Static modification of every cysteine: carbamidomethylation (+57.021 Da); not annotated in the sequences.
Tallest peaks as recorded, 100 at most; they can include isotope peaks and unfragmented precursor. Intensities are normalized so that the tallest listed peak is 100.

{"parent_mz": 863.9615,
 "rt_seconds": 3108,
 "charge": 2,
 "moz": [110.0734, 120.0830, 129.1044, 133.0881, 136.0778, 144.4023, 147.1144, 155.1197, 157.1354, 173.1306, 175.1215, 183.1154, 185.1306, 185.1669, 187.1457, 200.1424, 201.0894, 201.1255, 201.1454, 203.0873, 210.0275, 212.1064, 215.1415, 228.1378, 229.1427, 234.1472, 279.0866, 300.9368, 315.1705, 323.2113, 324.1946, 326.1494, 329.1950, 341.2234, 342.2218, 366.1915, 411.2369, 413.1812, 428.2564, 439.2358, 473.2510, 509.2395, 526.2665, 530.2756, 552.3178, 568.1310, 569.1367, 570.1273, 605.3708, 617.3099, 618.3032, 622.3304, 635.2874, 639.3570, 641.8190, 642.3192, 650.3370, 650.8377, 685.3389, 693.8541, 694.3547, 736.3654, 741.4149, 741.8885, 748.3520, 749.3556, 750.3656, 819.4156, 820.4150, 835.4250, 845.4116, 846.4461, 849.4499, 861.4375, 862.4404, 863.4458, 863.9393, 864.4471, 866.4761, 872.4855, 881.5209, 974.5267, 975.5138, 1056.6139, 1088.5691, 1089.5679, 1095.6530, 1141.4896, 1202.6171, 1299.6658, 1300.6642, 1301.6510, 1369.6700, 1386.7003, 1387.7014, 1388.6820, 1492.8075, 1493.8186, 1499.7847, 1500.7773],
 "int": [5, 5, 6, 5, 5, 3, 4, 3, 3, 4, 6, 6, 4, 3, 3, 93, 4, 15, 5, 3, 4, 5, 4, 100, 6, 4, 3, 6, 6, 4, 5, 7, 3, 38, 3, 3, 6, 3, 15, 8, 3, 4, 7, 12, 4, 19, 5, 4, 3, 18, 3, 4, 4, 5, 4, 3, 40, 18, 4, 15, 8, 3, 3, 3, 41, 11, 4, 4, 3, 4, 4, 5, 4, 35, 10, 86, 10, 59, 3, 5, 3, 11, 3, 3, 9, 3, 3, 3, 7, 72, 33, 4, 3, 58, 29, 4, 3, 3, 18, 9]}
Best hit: NIISPNNLIMSGGSGPR (near certain)
Modifications: none
Precursor mass error: +14.6 ppm
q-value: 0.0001
From protein: Pyrroline-5-carboxylate reductase (proC, A0A1D2LJ51)
Protein positions: 24-40
Taxon: Brochothrix thermosphacta
Precursor neutral mass: 1725.908 Da
Residues whose order the peaks leave open: N1-I2, G13-S14, G15-P16
Fragment annotation:
175.1215,y1
329.1950,y3
473.2510,y5
530.2756,y6
617.3099,y7
748.3520,y8
861.4375,y9
974.5267,y10
1088.5691,y11
1202.6171,y12
1299.6658,y13
650.3370,y13 2+
1386.7003,y14
693.8541,y14 2+
1499.7847,y15
228.1378,b2
341.2234,b3
428.2564,b4
639.3570,b6
641.8190,y13-NH3 2+
1369.6700,y14-NH3
685.3389,y14-NH3 2+
741.8885,y15-NH3 2+
323.2113,b3-H2O
324.1946,b3-NH3
622.3304,b6-NH3
200.1424,a2
173.1306,int. IS-CO
183.1154,int. IS-H2O
201.1255,int. IS
212.1064,int. PN
326.1494,int. PNN
413.1812,int. SPNN
439.2358,int. PNNL
201.1454,a2 iso1
229.1427,b2 iso1
642.3192,y13-NH3 2+ iso1
650.8377,y13 2+ iso1
694.3547,y14 2+ iso1
749.3556,y8 iso1
750.3656,y8 iso2
862.4404,y9 iso1
1089.5679,y11 iso1
1300.6642,y13 iso1
1387.7014,y14 iso1
1500.7773,y15 iso1

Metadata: Digestion protease: trypsin. Run on Q Exactive HF-X, fragmented with HCD.